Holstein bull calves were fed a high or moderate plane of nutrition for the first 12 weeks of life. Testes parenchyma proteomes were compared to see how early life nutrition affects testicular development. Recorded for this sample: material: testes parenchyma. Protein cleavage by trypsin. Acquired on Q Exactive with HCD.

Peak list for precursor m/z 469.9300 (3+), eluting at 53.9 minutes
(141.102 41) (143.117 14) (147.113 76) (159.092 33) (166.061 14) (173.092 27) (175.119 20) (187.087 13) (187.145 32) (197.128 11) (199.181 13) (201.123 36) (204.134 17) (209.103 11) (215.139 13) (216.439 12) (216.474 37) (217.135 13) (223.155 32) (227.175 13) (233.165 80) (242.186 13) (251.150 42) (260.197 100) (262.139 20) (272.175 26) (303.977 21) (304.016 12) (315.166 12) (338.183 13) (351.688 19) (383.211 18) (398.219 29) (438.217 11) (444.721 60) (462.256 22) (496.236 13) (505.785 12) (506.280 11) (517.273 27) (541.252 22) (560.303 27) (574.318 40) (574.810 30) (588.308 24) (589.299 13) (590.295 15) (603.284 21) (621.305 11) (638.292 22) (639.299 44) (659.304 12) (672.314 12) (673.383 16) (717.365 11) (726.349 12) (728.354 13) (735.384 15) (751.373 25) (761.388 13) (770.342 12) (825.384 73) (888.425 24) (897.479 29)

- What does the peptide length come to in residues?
  12 residues.

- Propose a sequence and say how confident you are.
  FIHISHLNADIK [99%]

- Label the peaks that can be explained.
  y1 (147.113) | a2 (233.165) | y2-H2O (242.186) | y2 (260.197) | internal HIS (338.183) | y10 3+ (383.211) | b3 (398.219) | y9 2+ (505.785) | y5 (560.303) | y10 2+ (574.318) | y6 (673.383) | y8 (897.479)